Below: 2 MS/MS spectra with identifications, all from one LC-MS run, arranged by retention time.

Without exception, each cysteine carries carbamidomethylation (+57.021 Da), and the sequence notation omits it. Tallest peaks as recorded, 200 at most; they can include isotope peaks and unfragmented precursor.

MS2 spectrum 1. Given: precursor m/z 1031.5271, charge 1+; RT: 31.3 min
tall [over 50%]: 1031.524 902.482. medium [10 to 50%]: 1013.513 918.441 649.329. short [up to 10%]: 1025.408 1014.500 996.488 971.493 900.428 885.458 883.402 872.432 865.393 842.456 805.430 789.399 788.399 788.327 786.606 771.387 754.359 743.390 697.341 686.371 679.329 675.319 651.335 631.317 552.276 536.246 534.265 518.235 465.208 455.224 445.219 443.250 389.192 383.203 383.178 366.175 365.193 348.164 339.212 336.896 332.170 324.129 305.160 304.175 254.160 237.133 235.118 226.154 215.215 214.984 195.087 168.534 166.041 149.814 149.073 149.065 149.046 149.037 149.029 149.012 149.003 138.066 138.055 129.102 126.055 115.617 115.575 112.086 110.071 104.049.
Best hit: EPRPPHGEL (0.99)
Elemental formula: C45H70N14O14; Protein match: Thymidylate synthase (TYMS, P04818); Position in protein: 23-31
What each peak is: 455.224 [y4], 552.276 [y5], 649.329 [y6], 805.430 [y7], 902.482 [y8], 383.203 [b3], 771.387 [b7], 900.428 [b8], 534.265 [y5-18], 631.317 [y6-18], 788.399 [y7-17], 885.458 [y8-17], 697.341 [b6-17], 754.359 [b7-17], 883.402 [b8-17], 743.390 [a7], 872.432 [a8], 1013.513 [prec-18], 1014.500 [prec-17], 1031.524 [prec], 195.087 [int. HG], 235.118 [int. PH], 254.160 [int. PR], 324.129 [int. HGE], 332.170 [int. PPH], 389.192 [int. PPHG], 518.235 [int. PPHGE], 110.071 [Imm-H], 112.086 [Imm-R-17]

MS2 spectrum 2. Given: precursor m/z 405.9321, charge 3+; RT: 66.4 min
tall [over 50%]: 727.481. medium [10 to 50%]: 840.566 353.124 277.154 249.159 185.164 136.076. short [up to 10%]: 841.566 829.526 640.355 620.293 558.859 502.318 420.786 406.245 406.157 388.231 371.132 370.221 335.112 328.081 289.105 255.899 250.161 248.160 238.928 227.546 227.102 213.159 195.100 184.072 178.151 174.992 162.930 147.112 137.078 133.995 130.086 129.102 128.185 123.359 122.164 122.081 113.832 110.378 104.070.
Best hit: VLYKNLPIKK (0.90)
Elemental formula: C59H102N14O13; Protein match: Histone-lysine N-methyltransferase KMT5B (KMT5B, Q4FZB7); Position in protein: 483-492
What each peak is: 147.112 [y1], 840.566 [y7], 420.786 [y7^2], 502.318 [y8^2], 558.859 [y9^2], 213.159 [b2], 129.102 [y1-18], 130.086 [y1-17], 185.164 [a2], 136.076 [Imm-Y], 137.078 [Imm-Y iso1], 841.566 [y7 iso1]

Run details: Taxon: Homo sapiens. Conditions of this sample: strain: Jurkat; material: cells; health: T-cell acute lymphoblastic leukemia; treatment: lysis with Triton X-100; dose: 0.113% (w/v); detergent concentration: high relative to critical micelle concentration; extract: HLA class I immunoprecipitation (W6/32); fraction: pooled odd fractions. No protease was added before measurement. Note that the instrument was Orbitrap Fusion Lumos.